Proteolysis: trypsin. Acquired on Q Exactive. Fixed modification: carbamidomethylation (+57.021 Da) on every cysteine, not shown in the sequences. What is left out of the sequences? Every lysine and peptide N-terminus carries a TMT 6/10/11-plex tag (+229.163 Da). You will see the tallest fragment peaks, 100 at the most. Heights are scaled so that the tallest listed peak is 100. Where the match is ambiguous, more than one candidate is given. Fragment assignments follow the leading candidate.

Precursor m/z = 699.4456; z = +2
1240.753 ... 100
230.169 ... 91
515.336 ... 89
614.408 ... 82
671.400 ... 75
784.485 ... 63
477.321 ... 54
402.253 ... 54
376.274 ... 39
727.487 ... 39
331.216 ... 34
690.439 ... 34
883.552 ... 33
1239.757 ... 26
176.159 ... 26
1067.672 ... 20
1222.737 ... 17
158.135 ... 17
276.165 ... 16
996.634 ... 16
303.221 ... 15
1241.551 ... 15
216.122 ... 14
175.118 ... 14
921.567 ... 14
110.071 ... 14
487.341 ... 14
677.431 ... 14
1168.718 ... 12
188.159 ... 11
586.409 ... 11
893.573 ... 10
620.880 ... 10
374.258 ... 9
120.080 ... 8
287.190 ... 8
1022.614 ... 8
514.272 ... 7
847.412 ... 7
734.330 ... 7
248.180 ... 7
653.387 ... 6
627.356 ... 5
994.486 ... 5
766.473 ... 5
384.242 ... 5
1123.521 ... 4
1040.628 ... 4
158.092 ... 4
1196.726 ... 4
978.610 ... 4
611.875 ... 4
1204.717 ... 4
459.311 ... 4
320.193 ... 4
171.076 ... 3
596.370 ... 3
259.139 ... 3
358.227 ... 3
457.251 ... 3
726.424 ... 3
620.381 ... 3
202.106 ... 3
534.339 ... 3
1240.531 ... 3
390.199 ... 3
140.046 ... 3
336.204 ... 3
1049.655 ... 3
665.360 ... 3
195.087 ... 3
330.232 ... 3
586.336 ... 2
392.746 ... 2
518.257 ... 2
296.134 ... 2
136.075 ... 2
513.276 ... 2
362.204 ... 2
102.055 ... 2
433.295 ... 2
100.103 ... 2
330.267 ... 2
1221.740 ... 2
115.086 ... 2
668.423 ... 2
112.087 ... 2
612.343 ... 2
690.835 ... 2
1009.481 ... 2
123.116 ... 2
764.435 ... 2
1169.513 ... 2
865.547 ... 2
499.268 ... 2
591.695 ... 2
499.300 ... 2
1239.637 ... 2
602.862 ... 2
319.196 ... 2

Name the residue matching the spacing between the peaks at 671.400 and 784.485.
The gap amounts to 113.085; the matching residue is leucine or isoleucine (L/I) at residue mass 113.084.

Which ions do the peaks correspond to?
y1 +K (376.274), y2 +T (477.321), y4 +GH (671.400), y4^2 (336.204), y5 +I (784.485), y5^2 (392.746), y6 +V (883.552), y7 +L (996.634), y8 +A (1067.672), y8^2 (534.339), b1 +T (331.216), b2 +A (402.253), b3 +L (515.336), b4 +V (614.408), b5 +I (727.487), b7 +GH (921.567), b8 +T (1022.614), y2-18 (459.311), y3-18 (596.370), y4-18 (653.387), y5-18 (766.473), y6-18 (865.547), y8-18 (1049.655), b2-18 (384.242), a1 (303.221), a2 (374.258), a3 (487.341), a4 (586.409), a7 (893.573), p-18^2 (690.439), internal-GH (195.087), internal-GHT (296.134), immonium H (110.071), tag ion (230.169)

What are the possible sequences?
TALVIGHTK
Certainty: 99%
Competing matches: none in contention

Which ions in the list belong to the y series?
y1, y2, y4, y5, y6, y7 and y8.

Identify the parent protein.
Profilin (NEMVEDRAFT_v1g246711, A7SQ65), residues 108 to 116.